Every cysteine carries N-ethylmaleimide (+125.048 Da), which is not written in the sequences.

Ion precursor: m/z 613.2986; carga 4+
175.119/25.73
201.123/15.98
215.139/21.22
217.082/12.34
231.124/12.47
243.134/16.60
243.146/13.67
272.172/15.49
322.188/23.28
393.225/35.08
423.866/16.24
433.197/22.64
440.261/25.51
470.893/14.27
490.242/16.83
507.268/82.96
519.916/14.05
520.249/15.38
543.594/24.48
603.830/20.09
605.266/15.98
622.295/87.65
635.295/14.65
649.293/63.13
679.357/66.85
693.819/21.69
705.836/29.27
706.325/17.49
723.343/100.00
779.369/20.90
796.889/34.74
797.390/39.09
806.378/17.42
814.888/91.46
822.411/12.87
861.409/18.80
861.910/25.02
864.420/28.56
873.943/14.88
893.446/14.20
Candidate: NKHFYEM[Oxidation]PPHIFAVTDNAFR
Probability: 99%
Formula: C113H160N30O30S
Precursor mass error: +0.6 ppm
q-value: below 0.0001
Precursor neutral mass: 2449.165 Da
Fragment matches:
  175.119 y1
  201.123 int VT
  217.082 int TD
  243.146 b2
  322.188 y2
  393.225 y3
  433.197 b10 3+
  470.893 b11 3+
  490.242 y4-NH3
  507.268 y4
  519.916 b12 3+
  520.249 b12 3+ isotope
  543.594 b13 3+
  605.266 y5-NH3
  622.295 y5
  649.293 b10 2+
  705.836 b11 2+
  723.343 y6
  779.369 b12 2+
  806.378 b13-NH3 2+
  814.888 b13 2+
  822.411 y7
  864.420 b14 2+
  893.446 y8

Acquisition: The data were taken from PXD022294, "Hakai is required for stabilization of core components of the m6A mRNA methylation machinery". Origin (species): Drosophila melanogaster. Sample conditions: strain: S2R+; material: cells; genotype: control knockdown (lacZ dsRNA). The peptides result from digestion with trypsin. Mass spectrometer Q Exactive Plus, fragmentation HCD.